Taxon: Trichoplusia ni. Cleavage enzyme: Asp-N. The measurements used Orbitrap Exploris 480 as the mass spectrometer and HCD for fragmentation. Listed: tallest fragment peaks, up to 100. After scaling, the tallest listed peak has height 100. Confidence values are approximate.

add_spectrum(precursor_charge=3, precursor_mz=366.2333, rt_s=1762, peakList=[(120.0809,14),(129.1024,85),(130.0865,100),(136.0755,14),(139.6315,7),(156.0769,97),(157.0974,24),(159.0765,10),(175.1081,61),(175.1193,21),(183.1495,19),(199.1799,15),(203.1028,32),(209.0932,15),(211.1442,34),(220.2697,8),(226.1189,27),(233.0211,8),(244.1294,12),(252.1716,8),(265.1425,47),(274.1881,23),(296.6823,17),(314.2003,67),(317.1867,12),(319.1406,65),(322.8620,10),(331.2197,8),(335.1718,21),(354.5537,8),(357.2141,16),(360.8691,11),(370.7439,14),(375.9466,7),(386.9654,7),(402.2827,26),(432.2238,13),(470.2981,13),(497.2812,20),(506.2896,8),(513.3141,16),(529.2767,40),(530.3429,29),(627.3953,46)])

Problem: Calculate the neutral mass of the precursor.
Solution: It is 1095.678 Da, since (m/z − 1.00728) × 3 gives that value.

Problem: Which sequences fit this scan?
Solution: DKILPQKVR
ID confidence: firm, 99%

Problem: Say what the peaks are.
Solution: 175.1193: y1 | 226.1189: b2-H2O | 244.1294: b2 | 274.1881: y2 | 314.2003: y5^2 | 357.2141: b3 | 370.7439: y6^2 | 402.2827: y3 | 470.2981: b4 | 513.3141: y4-NH3 | 530.3429: y4 | 627.3953: y5

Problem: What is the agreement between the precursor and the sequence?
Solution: From the calculated m/z, 366.2328, an error of +1.5 ppm follows.

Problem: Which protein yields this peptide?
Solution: Brahma-associated protein of 60 kDa isoform X1 (LOC113508807, A0A7E5X4V9), residues 169 to 177.